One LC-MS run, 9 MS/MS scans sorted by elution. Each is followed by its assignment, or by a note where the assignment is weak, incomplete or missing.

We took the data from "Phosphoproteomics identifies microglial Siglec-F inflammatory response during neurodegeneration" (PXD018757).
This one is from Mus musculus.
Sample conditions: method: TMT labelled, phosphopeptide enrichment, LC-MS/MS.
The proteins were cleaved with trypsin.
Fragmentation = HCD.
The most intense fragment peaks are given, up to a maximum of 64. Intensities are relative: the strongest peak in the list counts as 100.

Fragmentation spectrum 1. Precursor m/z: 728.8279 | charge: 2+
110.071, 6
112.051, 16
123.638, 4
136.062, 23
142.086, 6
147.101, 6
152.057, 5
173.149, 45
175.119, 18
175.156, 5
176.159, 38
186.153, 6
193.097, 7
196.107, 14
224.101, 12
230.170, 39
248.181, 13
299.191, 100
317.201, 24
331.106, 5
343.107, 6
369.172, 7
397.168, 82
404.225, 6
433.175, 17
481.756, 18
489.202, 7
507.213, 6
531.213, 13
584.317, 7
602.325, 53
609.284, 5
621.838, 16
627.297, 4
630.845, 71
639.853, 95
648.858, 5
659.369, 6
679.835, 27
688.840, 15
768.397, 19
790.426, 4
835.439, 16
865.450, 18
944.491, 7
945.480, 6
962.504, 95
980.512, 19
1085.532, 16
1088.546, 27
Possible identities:
#1 [TMT6plex]-S[Phospho]PPPS[Phospho]PTTQR | confident
Annotation: 962.504 is y9-H3PO4; 397.168 is b1; 602.325 is y5; 230.170 is cleaved tag; 679.835 is p-H3PO4^2+; 768.397 is y7-H3PO4; 175.119 is y1; 865.450 is y8-H3PO4; 481.756 is y9-H3PO4^2+; 584.317 is y5-H2O; 369.172 is a1; 404.225 is y3

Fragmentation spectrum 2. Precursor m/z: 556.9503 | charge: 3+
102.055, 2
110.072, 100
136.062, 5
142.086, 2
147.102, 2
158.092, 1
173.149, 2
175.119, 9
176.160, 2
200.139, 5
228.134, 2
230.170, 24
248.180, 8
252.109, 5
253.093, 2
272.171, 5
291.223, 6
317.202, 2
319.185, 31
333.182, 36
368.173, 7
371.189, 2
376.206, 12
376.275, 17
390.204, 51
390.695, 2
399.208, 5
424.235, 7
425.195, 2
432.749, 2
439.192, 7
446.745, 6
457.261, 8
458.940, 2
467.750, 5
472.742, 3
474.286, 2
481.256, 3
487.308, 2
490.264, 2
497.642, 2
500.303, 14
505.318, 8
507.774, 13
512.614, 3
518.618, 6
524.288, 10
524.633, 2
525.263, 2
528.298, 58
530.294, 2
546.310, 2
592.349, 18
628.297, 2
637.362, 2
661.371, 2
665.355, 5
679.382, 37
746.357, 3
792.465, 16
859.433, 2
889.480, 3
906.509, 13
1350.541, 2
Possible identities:
#1 [TMT6plex]-SAS[Phospho]AHNLSSEK[TMT6plex] | fairly confident
Annotation: 110.072 is immonium H; 528.298 is b4-H3PO4; 390.204 is b6-H3PO4^2+; 679.382 is y4; 333.182 is b5-H3PO4^2+; 230.170 is cleaved tag; 592.349 is y3; 376.275 is y1; 792.465 is y5; 906.509 is y6; 524.288 is p-H3PO4^3+; 457.261 is b3-H3PO4; 505.318 is y2; 439.192 is b6^2+; 446.745 is b7-H3PO4^2+; 252.109 is int. HN; 665.355 is b5-H3PO4; 200.139 is int. NL-CO; 889.480 is y6-NH3; 102.055 is immonium E; 228.134 is int. NL; 661.371 is y4-H2O; 317.202 is b1; 487.308 is y2-H2O; 490.264 is b8-H3PO4^2+

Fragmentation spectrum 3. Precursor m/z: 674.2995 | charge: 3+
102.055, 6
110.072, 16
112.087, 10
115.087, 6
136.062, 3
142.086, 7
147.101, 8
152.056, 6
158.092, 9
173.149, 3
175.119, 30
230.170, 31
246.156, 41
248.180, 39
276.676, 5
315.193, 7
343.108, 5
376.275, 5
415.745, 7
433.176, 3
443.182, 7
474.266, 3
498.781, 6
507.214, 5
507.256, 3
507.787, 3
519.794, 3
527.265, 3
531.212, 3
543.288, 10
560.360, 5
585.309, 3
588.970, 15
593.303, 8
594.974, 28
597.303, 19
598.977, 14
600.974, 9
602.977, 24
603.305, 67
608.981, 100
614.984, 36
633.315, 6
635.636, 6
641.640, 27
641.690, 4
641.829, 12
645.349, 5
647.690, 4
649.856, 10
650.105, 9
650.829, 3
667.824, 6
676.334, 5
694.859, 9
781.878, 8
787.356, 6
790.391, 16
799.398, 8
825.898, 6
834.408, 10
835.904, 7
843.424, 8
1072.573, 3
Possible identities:
#1 [TMT6plex]-GWRPSS[Phospho]REDS[Phospho]VEAR | tentative
#2 [TMT6plex]-GWRPS[Phospho]SREDS[Phospho]VEAR | tentative
Positional isomers that this scan does not fully resolve.
Annotation (best match): 246.156 is y2; 230.170 is cleaved tag; 175.119 is y1; 641.640 is p-H3PO4^3+; 641.829 is b9-H3PO4^2+; 112.087 is immonium R-NH3; 543.288 is y5-H3PO4; 158.092 is y1-NH3; 315.193 is b3^2+; 102.055 is immonium E; 787.356 is y7-H3PO4; 519.794 is b7-H3PO4^2+; 474.266 is y4

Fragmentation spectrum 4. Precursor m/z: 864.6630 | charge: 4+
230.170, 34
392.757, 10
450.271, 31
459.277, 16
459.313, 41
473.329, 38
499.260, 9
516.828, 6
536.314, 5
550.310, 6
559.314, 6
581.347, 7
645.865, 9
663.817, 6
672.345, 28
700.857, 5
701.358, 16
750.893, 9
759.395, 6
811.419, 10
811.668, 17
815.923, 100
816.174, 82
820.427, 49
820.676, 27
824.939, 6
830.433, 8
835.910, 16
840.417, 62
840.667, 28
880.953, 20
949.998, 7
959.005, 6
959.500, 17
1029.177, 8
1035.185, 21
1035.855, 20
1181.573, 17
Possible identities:
#1 [TMT6plex]-QK[TMT6plex]S[Phospho]DAEEDGVTGS[Phospho]QDEEDSK[TMT6plex]PK[TMT6plex] | fairly confident
#2 [TMT6plex]-QK[TMT6plex]S[Phospho]DAEEDGVT[Phospho]GSQDEEDSK[TMT6plex]PK[TMT6plex] | doubtful
Positional isomers that this scan does not fully resolve.
Annotation (best match): 459.313 is y4^2+; 473.329 is y2; 230.170 is cleaved tag; 450.271 is b4-H3PO4^2+; 672.345 is b8-H3PO4^2+; 880.953 is y12-H3PO4^2+; 392.757 is b3-H3PO4^2+; 645.865 is y7^2+; 499.260 is b4^2+; 830.433 is y11-H3PO4^2+; 581.347 is y6^2+; 959.005 is y14-H3PO4^2+; 516.828 is y5^2+; 550.310 is b6-H3PO4^2+; 663.817 is b7^2+; 700.857 is b9-H3PO4^2+

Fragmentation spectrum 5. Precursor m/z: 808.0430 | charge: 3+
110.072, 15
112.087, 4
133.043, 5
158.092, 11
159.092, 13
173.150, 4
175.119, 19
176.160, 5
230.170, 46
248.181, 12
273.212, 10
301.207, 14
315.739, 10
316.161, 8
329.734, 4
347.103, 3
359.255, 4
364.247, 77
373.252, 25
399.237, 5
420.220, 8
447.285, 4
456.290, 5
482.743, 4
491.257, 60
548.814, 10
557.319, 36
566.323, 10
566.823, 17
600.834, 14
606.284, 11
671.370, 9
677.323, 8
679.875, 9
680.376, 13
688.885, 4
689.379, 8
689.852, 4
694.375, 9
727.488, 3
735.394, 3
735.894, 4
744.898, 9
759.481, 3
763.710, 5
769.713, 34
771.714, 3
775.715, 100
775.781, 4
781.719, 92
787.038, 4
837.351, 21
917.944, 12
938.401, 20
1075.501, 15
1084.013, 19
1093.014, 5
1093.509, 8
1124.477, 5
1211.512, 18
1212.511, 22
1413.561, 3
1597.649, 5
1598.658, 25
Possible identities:
#1 [TMT6plex]-AK[TMT6plex]S[Phospho]PSSDSWTC[Carbamidomethyl]ADASTGR | confident
Annotation: 364.247 is b3-H3PO4^2+; 491.257 is y5; 230.170 is cleaved tag; 557.319 is b7-H3PO4^2+; 1212.511 is y11 iso1; 837.351 is y8; 938.401 is y9; 175.119 is y1; 1211.512 is y11; 600.834 is b8-H3PO4^2+; 301.207 is b1; 159.092 is immonium W; 158.092 is y1-NH3; 606.284 is y6; 273.212 is a1; 420.220 is y4; 316.161 is y3-NH3; 677.323 is y7; 133.043 is immonium C(cam); 456.290 is b5-H3PO4^2+; 1597.649 is y15; 1124.477 is y10; 329.734 is b2^2+; 112.087 is immonium R-NH3; 1413.561 is y13; 727.488 is b3-H3PO4; 347.103 is int. C[Carbamidomethyl]AD

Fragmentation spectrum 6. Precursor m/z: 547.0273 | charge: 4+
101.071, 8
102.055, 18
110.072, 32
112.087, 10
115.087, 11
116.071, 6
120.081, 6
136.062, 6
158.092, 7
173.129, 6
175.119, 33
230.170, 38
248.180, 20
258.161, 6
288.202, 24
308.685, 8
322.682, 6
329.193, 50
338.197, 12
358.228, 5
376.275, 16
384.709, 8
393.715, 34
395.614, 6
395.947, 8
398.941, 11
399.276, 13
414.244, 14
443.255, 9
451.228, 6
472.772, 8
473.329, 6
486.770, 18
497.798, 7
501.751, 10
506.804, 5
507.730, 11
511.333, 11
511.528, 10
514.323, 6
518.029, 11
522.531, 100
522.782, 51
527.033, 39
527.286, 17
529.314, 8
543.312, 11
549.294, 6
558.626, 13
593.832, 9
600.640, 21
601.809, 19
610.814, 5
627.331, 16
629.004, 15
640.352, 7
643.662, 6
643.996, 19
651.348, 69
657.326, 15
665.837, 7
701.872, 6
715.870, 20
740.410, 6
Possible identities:
#1 [TMT6plex]-EREIQSITDESRGS[Phospho]IR | fairly confident
#2 [TMT6plex]-EREIQSITDES[Phospho]RGSIR | doubtful
Positional isomers that this scan does not fully resolve.
Annotation (best match): 522.531 is p-H3PO4^4+; 651.348 is b9^2+; 522.782 is p-H3PO4^4+ iso1; 329.193 is y6-H3PO4^2+; 230.170 is cleaved tag; 393.715 is y7-H3PO4^2+; 175.119 is y1; 288.202 is y2; 715.870 is b10^2+; 601.809 is y11-H3PO4^2+; 486.770 is b6^2+; 102.055 is immonium E; 627.331 is b3-NH3; 414.244 is y4-H3PO4; 558.626 is b12^3+; 543.312 is b7^2+; 112.087 is immonium R-NH3; 501.751 is y9-H3PO4^2+; 443.255 is b5^2+; 593.832 is b8^2+; 101.071 is immonium Q; 665.837 is y12-H3PO4^2+; 158.092 is y1-NH3; 451.228 is y8-H3PO4^2+; 322.682 is b3^2+; 258.161 is b2^2+; 740.410 is b4-NH3

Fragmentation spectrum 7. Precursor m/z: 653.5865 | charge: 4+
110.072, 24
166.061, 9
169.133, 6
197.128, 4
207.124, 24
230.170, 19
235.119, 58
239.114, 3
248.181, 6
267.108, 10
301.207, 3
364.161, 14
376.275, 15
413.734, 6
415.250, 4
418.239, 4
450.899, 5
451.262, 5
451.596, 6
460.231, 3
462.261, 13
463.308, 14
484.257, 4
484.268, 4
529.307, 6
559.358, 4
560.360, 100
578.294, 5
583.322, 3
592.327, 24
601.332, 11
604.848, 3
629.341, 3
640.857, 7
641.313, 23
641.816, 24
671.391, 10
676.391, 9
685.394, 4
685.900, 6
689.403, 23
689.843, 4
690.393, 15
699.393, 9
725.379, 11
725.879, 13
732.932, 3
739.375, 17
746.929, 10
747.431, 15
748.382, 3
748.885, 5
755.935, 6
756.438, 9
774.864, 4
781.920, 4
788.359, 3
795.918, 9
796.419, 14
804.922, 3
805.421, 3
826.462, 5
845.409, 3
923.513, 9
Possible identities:
#1 [TMT6plex]-ANS[Phospho]K[TMT6plex]SEGS[Phospho]PVLPHEPSK[TMT6plex] | leaning
#2 [TMT6plex]-ANSK[TMT6plex]S[Phospho]EGS[Phospho]PVLPHEPSK[TMT6plex] | doubtful
Positional isomers that this scan does not fully resolve.
Annotation (best match): 560.360 is y3; 235.119 is int. PH; 207.124 is int. PH-CO; 110.072 is immonium H; 641.816 is b8-H3PO4^2+ iso1; 641.313 is b8-H3PO4^2+; 689.403 is y4; 230.170 is cleaved tag; 739.375 is b10-H3PO4^2+; 376.275 is y1; 463.308 is y2; 796.419 is b11-H3PO4^2+ iso1; 364.161 is int. PHE; 462.261 is y6^2+; 267.108 is int. HE; 671.391 is y4-H2O; 795.918 is b11-H3PO4^2+; 923.513 is y6; 413.734 is y5^2+; 529.307 is b6-H3PO4^2+; 169.133 is int. PV-CO; 826.462 is y5; 578.294 is b6^2+; 197.128 is int. PV; 415.250 is b2; 689.843 is b9-H3PO4^2+; 484.268 is b3-H3PO4; 301.207 is b1; 788.359 is b10^2+; 239.114 is int. HE-CO

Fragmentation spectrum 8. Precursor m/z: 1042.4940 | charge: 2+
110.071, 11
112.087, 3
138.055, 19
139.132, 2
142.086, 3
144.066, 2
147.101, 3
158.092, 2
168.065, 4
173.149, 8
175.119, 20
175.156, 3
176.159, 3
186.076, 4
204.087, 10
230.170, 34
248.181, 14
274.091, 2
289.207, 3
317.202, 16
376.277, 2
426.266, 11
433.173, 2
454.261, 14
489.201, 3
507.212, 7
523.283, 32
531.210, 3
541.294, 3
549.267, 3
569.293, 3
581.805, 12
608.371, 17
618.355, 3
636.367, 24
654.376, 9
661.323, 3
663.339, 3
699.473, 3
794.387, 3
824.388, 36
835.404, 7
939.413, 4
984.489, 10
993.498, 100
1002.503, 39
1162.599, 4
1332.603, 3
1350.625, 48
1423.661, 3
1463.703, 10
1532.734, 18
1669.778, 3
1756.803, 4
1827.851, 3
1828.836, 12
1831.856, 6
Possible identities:
#1 [TMT6plex]-SHS[Phospho]LPNSLDYAQASER | leaning
#2 [TMT6plex]-SHSLPNS[Phospho]LDYAQASER | doubtful
Positional isomers that this scan does not fully resolve.
Annotation (best match): 993.498 is p-H3PO4^2+; 1350.625 is y12; 824.388 is y7; 230.170 is cleaved tag; 523.283 is b3-H3PO4; 636.367 is b4-H3PO4; 175.119 is y1; 1532.734 is y14-H3PO4; 317.202 is b1; 454.261 is b2; 581.805 is b9-H3PO4^2+; 426.266 is a2; 110.071 is immonium H; 1463.703 is y13; 835.404 is y15-H3PO4^2+; 1162.599 is b9-H3PO4; 939.413 is y8; 1332.603 is y12-H2O; 1669.778 is y15-H3PO4; 112.087 is immonium R-NH3; 663.339 is b10-H3PO4^2+; 289.207 is a1; 661.323 is y6; 158.092 is y1-NH3

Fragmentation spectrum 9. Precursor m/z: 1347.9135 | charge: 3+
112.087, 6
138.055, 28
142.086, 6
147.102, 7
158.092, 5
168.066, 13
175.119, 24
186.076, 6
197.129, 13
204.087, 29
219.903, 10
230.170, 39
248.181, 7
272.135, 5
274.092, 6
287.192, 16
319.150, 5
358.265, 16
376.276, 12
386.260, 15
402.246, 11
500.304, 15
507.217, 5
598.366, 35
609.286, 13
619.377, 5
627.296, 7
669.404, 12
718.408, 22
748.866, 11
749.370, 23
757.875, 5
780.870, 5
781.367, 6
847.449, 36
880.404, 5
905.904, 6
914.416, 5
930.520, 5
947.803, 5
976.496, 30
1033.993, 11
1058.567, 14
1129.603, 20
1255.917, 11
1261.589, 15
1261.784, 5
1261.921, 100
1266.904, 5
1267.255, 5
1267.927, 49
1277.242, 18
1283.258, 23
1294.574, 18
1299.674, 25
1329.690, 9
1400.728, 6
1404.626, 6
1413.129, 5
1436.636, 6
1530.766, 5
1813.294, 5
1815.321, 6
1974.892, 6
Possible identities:
#1 [TMT6plex]-GVNFAEEPM[Oxidation]RS[Phospho]DS[Phospho]ENGEEEEAAEAGAFNAPVINR | fairly confident
Annotation: 230.170 is cleaved tag; 847.449 is b6; 598.366 is y5; 976.496 is b7; 175.119 is y1; 718.408 is b5; 1129.603 is y11; 287.192 is b1; 358.265 is a2; 500.304 is b3; 386.260 is b2; 1058.567 is y10; 669.404 is y6; 402.246 is y3; 1329.690 is y13; 1400.728 is y14; 112.087 is immonium R-NH3; 781.367 is b12-H3PO4^2+ iso1; 272.135 is y2-NH3; 158.092 is y1-NH3; 780.870 is b12-H3PO4^2+; 930.520 is y8